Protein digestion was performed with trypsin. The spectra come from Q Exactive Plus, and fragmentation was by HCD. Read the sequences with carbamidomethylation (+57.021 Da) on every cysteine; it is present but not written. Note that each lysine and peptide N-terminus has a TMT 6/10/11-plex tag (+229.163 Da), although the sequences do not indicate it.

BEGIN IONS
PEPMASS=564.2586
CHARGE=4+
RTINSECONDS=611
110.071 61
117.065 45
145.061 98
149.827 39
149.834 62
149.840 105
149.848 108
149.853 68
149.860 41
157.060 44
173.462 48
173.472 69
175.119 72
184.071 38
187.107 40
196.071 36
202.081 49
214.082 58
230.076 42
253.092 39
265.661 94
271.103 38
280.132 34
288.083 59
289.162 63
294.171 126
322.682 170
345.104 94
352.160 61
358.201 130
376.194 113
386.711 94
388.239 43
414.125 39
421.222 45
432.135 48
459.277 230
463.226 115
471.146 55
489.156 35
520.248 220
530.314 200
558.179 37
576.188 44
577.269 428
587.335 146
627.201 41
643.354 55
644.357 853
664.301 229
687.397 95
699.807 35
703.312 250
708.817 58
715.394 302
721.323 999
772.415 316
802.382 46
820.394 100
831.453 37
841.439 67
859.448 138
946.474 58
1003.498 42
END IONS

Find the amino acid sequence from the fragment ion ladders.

Since the precursor at m/z 564.2586 has charge 4+, its neutral mass is 2253.005 Da.

The y series goes from the C-terminus, and its starting value is water plus a proton (19.018):
y1 175.119: +156.101 = R
y? 289.162: +114.043 = maybe N, or G + G
y? 376.194: +87.032 = S
y? 463.226: +87.032 = S
y? 520.248: +57.022 = G
y? 577.269: +57.021 = G
y? 664.301: +87.032 = S
y? 721.323: +57.022 = G
y? 820.394: +99.071 = V
What is left from the last y ion to MH+: 1433.62 = residues not identified by this step

In the b series, reading runs from the N-terminus and begins at a proton (1.007):
b2 388.239: +387.232 = a gap (could be A + S, or G + T, after taking off the terminal +229.16, in either order)
b3 459.277: +71.038 = A
b4 530.314: +71.037 = A
b5 587.335: +57.021 = G
b6 644.357: +57.022 = G
b7 715.394: +71.037 = A
b8 772.415: +57.021 = G
b9 859.448: +87.033 = S
b10 946.474: +87.026 = S
b11 1003.498: +57.024 = G

b 1003.498 plus y 820.394 differs from the neutral mass plus two protons by 431.13 = residues not identified by this step

So far the sequence reads <gap 387.232>AAGGAGSSG<gap 431.13>VGSGGSS<gap 114.043>R, with masses in place of the unread parts.

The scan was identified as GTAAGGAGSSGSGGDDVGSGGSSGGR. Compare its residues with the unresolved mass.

Gap 387.232 -> [+229.1629]-GT (387.232)
Gap 431.13 -> SGGDD (431.129)
Gap 114.043 -> GG (114.043)
The peptide's calculated mass is 2253.006 Da.

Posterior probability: 0.99
Peaks accounted for: GS-CO internal = 117.065, GS internal = 145.061, y1 = 175.119, GSG-H2O internal = 184.071, GSG internal = 202.081, GGD internal = 230.076, y7-H2O²⁺ = 280.132, GDD internal = 288.083, y3 = 289.162, GGDD internal = 345.104, y9-H2O²⁺ = 352.160, y4 = 376.194, b2 = 388.239, b3 = 459.277, y5 = 463.226, y6 = 520.248, b4 = 530.314, y7 = 577.269, b5 = 587.335, b6 = 644.357, y8 = 664.301, a7 = 687.397, y9-H2O = 703.312, b7 = 715.394, y9 = 721.323, b8 = 772.415, y10-H2O = 802.382, y10 = 820.394, a9 = 831.453, b9-H2O = 841.439, b9 = 859.448, b10 = 946.474, b11 = 1003.498